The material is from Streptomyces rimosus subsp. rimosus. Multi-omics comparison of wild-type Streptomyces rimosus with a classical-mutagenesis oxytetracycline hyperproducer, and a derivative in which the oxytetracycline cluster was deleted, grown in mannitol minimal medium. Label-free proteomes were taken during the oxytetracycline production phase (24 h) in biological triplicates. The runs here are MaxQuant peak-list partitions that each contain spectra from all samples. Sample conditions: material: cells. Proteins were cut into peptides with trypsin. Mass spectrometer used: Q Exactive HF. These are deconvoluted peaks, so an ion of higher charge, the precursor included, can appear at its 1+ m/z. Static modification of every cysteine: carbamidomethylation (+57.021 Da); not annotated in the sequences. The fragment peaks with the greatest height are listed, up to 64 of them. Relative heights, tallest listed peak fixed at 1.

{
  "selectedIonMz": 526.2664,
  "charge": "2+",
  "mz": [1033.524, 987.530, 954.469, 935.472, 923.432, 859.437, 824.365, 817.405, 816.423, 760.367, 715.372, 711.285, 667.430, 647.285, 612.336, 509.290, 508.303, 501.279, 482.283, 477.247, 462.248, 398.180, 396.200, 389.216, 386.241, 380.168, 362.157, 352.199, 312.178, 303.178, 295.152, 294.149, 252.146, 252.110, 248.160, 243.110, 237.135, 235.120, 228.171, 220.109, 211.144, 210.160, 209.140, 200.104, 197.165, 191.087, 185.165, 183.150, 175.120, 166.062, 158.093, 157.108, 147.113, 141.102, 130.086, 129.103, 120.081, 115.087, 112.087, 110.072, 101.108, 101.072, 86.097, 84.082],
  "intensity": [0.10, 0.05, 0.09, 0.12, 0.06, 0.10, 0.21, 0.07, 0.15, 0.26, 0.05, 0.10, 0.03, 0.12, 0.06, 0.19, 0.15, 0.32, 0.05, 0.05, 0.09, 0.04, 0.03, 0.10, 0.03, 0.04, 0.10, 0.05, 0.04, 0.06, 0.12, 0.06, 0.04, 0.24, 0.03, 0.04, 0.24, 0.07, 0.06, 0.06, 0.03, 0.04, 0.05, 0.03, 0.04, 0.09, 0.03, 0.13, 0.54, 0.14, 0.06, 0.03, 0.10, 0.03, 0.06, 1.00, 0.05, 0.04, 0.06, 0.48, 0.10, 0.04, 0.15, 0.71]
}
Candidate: KVIGDNMM(+15.99)K
Confidence in the match: 80%
Also possible: KVIGDNM(+15.99)MK (prob. 5%)
The peaks do not settle the modification site.
Neutral mass: 1050.518 Da
Fragment annotation, assuming the first: 147.113 is y1 +K | 294.149 is y2 +M(+15.99) | 711.285 is y6 | 824.365 is y7 +I | 923.432 is y8 +V | 228.171 is b2 +KV | 129.103 is y1-H2O | 130.086 is y1-NH3 | 647.285 is y6-CH4SO | 760.367 is y7-CH4SO | 859.437 is y8-CH4SO | 210.160 is b2-H2O | 211.144 is b2-NH3 | 101.108 is a1 | 84.082 is immonium K-NH3 | 86.097 is immonium L/I